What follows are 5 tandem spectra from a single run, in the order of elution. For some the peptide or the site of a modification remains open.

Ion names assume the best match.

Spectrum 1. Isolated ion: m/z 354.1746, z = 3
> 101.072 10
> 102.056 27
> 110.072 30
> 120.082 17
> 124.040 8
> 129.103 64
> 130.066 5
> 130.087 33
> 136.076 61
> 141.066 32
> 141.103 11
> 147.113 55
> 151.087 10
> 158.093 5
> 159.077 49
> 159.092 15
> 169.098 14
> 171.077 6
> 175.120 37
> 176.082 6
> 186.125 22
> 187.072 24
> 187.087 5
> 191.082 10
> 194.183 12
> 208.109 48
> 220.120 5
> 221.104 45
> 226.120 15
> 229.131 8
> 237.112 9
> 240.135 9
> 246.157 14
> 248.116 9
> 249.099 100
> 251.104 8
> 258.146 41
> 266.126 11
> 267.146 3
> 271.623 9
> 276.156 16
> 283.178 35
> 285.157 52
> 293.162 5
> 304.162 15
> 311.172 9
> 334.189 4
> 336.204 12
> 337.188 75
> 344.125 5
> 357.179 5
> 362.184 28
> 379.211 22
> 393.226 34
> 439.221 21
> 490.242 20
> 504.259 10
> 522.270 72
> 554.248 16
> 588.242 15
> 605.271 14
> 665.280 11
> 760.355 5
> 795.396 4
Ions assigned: y1 +K = 147.113; y2 +E = 276.156; y3 +Y = 439.221; y4 +D = 554.248; y6 +LQ = 795.396; b2 +QH = 266.126; b3 +L = 379.211; y1-18 = 129.103; y1-17 = 130.087; y2-18 = 258.146; y5-17 = 665.280; b2-18 = 248.116; b2-17 = 249.099; b3-17 = 362.184; b4-17 = 490.242; b5-17 = 605.271; a1 = 101.072; internal LQD = 357.179; Imm-E = 102.056; Imm-H = 110.072; Imm-Y = 136.076
Rank 1: QHLQDYEK
How sure: very high, 99%
Formula: C46H69N13O16
Matched intensity: 42%

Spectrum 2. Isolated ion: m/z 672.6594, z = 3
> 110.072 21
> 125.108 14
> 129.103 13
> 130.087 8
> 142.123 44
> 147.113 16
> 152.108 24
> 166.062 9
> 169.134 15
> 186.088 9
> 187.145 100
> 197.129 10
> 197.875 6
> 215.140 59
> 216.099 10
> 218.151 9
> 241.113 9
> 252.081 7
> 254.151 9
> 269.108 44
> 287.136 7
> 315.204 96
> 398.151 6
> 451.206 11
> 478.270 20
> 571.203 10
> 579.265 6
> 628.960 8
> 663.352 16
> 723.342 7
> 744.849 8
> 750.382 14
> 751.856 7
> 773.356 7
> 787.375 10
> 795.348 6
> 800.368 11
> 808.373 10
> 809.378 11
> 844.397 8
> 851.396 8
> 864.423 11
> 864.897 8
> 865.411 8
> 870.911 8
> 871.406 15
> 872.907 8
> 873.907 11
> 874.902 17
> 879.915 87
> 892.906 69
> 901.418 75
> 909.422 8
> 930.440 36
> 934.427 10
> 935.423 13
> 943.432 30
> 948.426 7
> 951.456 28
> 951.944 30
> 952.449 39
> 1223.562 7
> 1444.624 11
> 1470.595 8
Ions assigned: y1 +K = 147.113; y2 +A = 218.151; y3 +P = 315.204; y4 +Y = 478.270; y6 +GQ = 663.352; y7 +S = 750.382; y8 +N = 864.423; y9 +S = 951.456; y13^2 = 744.849; y14^2 +G = 773.356; y16^2 +AA = 844.397; y17^2 +G = 872.907; y18^2 +G = 901.418; y19^2 +T = 951.944; b2 +LT = 215.140; b19^2 = 935.423; y1-18 = 129.103; y1-17 = 130.087; y9-17 = 934.427; y15-17^2 = 800.368; y18-17^2 = 892.906; y19-17^2 = 943.432; b2-18 = 197.129; b3-18 = 254.151; a2 = 187.145; internal GQ = 186.088; internal TGG = 216.099; internal TGGA = 287.136; Imm-H = 110.072; y19^2 iso1 = 952.449
Rank 1: LTGGAAGHQ(deam)DRSNSGQYPAK
How sure: moderate, 70%
Alternatives: LTGGAAGHQDRSN(deam)SGQYPAK (very low, 30%)

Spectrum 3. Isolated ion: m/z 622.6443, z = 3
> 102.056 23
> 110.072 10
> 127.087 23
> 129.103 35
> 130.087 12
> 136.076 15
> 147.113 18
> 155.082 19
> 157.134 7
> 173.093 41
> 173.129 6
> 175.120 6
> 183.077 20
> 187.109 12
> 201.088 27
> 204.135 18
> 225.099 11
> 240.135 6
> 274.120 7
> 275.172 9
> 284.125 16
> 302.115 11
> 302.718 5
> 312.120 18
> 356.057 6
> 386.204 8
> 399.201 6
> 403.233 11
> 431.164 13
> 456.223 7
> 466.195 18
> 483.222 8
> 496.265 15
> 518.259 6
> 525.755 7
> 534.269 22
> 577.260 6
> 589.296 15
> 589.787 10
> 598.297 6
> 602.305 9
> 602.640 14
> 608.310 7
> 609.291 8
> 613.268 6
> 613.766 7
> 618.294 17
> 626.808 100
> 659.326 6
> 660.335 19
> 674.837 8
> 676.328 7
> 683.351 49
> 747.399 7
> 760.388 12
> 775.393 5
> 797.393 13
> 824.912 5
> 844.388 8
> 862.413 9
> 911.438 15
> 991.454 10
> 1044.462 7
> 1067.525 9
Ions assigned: y1 +K = 147.113; y2 +G = 204.135; y3 +A = 275.172; y4 +Q = 403.233; y5 +D = 518.259; y6 +A = 589.296; y7 +A = 660.335; y8 +H = 797.393; y8^2 = 399.201; y9 +N = 911.438; y9^2 = 456.223; y11 +GV = 1067.525; y11^2 = 534.269; y12^2 +Q = 598.297; y13^2 +G = 626.808; y14^2 +L = 683.351; y15^2 +K = 747.399; b13^2 = 674.837; y1-18 = 129.103; y1-17 = 130.087; y2-17 = 187.109; y4-17 = 386.204; y11-17^2 = 525.755; y12-17^2 = 589.787; y13-17^2 = 618.294; b4-18 = 483.222; internal AE-28 = 173.093; internal AE-18 = 183.077; internal AE = 201.088; Imm-E = 102.056; Imm-H = 110.072
Rank 1: (carb)-EAEKLGQGVNHAADQAGK
How sure: low, 60%
Alternatives: EAEK(carb)LGQGVNHAADQAGK (low, 40%)

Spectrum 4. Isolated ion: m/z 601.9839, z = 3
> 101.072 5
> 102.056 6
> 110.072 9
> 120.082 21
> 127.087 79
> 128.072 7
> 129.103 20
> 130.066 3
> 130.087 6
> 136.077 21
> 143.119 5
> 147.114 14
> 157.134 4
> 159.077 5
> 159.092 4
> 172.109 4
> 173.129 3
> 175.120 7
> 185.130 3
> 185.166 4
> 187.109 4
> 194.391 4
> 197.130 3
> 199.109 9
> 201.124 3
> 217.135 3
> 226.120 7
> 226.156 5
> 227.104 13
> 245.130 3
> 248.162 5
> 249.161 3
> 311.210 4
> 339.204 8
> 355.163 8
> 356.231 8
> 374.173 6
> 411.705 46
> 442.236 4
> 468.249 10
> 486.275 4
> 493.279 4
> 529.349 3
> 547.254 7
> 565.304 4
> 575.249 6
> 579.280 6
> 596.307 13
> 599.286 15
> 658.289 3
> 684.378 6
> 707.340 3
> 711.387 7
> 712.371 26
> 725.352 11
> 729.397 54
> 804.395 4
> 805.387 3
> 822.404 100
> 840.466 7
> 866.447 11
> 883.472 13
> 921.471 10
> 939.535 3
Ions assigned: y1 +K = 147.114; y2 +T = 248.162; y4 +GY = 468.249; y5 +Q = 596.307; y6 +E = 725.352; y7 +P = 822.404; y7^2 = 411.705; y8 +V = 921.471; b2 +FP = 245.130; b3 +E = 374.173; b6 +PGA = 599.286; b7 +I = 712.371; b8 +K(carb) = 883.472; b8^2 = 442.236; y1-18 = 129.103; y1-17 = 130.087; y5-17 = 579.280; y6-18 = 707.340; y7-18 = 804.395; b8-17 = 866.447; a2 = 217.135; a7 = 684.378; internal AI-28 = 157.134; internal AI = 185.130; internal VP = 197.130; internal PE-28 = 199.109; internal PGA = 226.120; internal PE = 227.104; internal PGAI = 339.204; internal PEQ = 355.163; internal AIK(carb) = 356.231; internal PEPGAI = 565.304; internal PEQGY = 575.249; Imm-Q = 101.072; Imm-E = 102.056; Imm-F = 120.082; Imm-Y = 136.077
Rank 1: FPEPGAIK(carb)VPEQGYTK
How sure: very high, 99%
Formula: C83H126N20O25
Matched intensity: 65%

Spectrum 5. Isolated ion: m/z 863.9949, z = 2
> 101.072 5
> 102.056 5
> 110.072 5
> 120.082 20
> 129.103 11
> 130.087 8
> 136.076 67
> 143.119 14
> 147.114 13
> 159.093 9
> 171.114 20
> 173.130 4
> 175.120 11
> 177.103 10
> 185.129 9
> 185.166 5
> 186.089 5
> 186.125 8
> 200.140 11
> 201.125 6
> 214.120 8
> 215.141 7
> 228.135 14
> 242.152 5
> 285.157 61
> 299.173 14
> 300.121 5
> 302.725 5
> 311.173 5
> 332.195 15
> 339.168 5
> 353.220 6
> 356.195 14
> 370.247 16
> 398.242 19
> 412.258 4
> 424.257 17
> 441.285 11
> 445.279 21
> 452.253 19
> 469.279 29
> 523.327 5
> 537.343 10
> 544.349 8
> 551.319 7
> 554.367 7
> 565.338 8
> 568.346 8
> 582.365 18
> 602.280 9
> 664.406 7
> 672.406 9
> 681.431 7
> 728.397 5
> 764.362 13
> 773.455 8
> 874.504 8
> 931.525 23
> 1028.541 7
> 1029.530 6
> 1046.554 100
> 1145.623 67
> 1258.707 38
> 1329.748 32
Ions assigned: y1 +K = 147.114; y3 +GQ = 332.195; y4 +L = 445.279; y5 +V = 544.349; y7 +GA = 672.406; y8 +T = 773.455; y9 +T = 874.504; y10 +G = 931.525; y11 +N(deam) = 1046.554; y12 +V = 1145.623; y13 +L = 1258.707; y14 +A = 1329.748; b2 +GL = 171.114; b3 +N = 285.157; b4 +I = 398.242; b5 +A = 469.279; b6 +L = 582.365; b7 +V = 681.431; y1-18 = 129.103; y1-17 = 130.087; y11-18 = 1028.541; y11-17 = 1029.530; b5-17 = 452.253; b6-17 = 565.338; b7-17 = 664.406; a2 = 143.119; a4 = 370.247; a5 = 441.285; a6 = 554.367; internal IA = 185.129; internal GQ = 186.089; internal LN-28 = 200.140; internal LN = 228.135; internal NIA = 299.173; internal LNIA = 412.258; Imm-Q = 101.072
Rank 1: GLNIALVN(deam)GTTGAVLGQK
How sure: very high, 99%
Formula: C75H131N21O25
Matched intensity: 70%

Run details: Species: Homo sapiens. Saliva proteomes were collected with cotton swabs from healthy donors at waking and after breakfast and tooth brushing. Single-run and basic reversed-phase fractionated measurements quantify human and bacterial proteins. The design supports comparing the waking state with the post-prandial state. Sample details: material: saliva; clinical group: healthy. Digested with trypsin. Fragmentation = HCD.